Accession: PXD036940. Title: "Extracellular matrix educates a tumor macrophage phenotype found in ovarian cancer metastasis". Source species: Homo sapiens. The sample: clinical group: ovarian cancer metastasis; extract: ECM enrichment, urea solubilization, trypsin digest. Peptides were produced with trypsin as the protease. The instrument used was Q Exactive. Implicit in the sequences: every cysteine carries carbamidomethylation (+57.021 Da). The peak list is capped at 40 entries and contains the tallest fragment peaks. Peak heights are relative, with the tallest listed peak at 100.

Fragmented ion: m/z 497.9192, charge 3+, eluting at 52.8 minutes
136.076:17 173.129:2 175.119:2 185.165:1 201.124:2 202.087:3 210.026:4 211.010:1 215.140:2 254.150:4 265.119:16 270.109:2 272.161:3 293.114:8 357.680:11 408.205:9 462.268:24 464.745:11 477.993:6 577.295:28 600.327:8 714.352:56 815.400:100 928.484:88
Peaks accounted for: {"136.076": "imm Y", "173.129": "int(SI-CO)", "175.119": "y1", "201.124": "int(SI)", "215.140": "int(LT)", "254.150": "int(ASI-H2O)", "265.119": "a2", "272.161": "int(ASI)", "293.114": "b2", "357.680": "y6(2+)", "408.205": "y7(2+)", "462.268": "y4", "464.745": "y8(2+)", "577.295": "y5", "600.327": "y11(2+)", "714.352": "y6", "815.400": "y7", "928.484": "y8"}
Possible sequences:
  YEASILTHDSSIR (99%)
Modified residues: none | Chemical formula: C64H102N18O23 | Precursor mass error: -0.5 ppm | Matched intensity: 96% | Cleavages seen: 7 of 12 | Protein match: Fibrinogen gamma chain (FGG, P02679) | Position in protein: 122-134 | Protein's organism: Homo sapiens | Observed mass: 1490.736 Da